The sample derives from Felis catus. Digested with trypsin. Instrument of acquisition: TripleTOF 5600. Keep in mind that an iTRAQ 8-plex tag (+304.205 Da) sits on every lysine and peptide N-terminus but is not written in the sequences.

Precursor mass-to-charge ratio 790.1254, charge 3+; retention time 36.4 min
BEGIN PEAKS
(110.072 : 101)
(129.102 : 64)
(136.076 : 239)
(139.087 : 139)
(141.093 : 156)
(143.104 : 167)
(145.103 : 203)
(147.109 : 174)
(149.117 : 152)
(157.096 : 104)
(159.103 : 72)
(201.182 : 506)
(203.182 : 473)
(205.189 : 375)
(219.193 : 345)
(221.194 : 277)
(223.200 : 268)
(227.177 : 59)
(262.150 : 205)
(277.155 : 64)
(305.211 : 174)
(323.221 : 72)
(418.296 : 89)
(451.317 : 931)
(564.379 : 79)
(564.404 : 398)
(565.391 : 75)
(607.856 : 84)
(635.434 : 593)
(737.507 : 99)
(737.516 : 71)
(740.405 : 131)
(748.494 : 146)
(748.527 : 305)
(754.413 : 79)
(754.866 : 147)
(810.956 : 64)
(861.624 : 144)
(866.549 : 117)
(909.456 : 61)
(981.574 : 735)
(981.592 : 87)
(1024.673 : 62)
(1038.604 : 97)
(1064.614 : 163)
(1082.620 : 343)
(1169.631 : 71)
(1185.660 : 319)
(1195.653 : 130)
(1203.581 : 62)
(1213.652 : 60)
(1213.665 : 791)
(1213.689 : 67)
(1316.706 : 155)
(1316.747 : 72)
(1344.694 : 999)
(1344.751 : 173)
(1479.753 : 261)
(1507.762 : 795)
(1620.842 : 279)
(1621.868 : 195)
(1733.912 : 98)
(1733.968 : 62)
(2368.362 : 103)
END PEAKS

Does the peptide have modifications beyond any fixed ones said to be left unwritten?
No reportable modification.

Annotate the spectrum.
y1 +K: 451.317
y2 +L: 564.404
y3 +A: 635.434
y4 +L: 748.527
y5 +L: 861.624
y6 +Y: 1024.673
b1 +K: 737.516
b2 +E: 866.549
b3 +D: 981.574
b4 +T: 1082.620
b5 +M: 1213.665
b6 +M: 1344.694
b7 +Y: 1507.762
b8 +L: 1620.842
b9 +L: 1733.968
b4-H2O: 1064.614
b5-H2O: 1195.653
a6: 1316.706
p: 2368.362
internal LL: 227.177
internal YL: 277.155
immonium Y: 136.076
tag ion: 305.211

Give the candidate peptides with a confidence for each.
KEDTMMYLLALK
Reliability: 0.99

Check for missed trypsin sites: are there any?
It contains 1, located after K1.